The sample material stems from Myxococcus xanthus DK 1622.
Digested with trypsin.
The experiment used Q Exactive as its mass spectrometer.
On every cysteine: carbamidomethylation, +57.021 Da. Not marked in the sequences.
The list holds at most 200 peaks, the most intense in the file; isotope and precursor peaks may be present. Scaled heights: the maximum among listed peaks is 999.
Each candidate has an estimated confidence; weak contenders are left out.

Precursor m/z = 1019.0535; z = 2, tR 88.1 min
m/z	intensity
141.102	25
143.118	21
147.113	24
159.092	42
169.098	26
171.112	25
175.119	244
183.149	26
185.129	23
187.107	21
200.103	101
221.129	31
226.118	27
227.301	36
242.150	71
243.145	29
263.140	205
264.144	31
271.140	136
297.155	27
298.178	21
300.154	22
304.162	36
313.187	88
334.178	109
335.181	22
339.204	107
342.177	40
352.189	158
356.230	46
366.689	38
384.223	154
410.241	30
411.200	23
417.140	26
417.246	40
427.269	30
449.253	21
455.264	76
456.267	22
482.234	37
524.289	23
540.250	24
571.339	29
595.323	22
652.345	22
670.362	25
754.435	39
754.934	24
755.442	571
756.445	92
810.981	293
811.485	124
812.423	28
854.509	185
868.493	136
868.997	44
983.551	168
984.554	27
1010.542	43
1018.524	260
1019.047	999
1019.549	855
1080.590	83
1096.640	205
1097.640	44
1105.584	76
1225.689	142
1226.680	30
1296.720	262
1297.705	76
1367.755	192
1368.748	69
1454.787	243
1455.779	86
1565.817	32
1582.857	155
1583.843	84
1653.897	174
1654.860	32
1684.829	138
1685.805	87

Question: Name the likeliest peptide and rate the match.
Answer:
- AAGALAQSAAELEVPQLLER: 0.99

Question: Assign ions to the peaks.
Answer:
175.119,y1
185.129,int AL
200.103,b3
226.118,int PQ
242.150,int QL
243.145,a4
271.140,b4
304.162,y2
313.187,int LAQ
339.204,int PQL
356.230,a5
384.223,b5
417.246,y3
427.269,a6
455.264,b6
456.267,b6+i
652.345,b8-18
670.362,b8
755.442,y6
756.445,y6+i
812.423,b10
854.509,y7
983.551,y8
984.554,y8+i
1010.542,precursor-17(2+)
1019.047,precursor(2+)
1019.549,precursor(2+)+i
1096.640,y9
1097.640,y9+i
1225.689,y10
1296.720,y11
1367.755,y12
1368.748,y12+i
1454.787,y13
1455.779,y13+i
1565.817,y14-17
1582.857,y14
1653.897,y15

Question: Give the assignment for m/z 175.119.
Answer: The peak at m/z 175.119 belongs to y1, i.e. the last residue (R), charge 1+.

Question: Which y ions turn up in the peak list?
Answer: y1, y2, y3, y6, y7, y8, y9, y10, y11, y12, y13, y14 and y15.

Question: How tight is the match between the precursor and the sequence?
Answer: Computed m/z 1019.0524, giving +1.1 ppm error.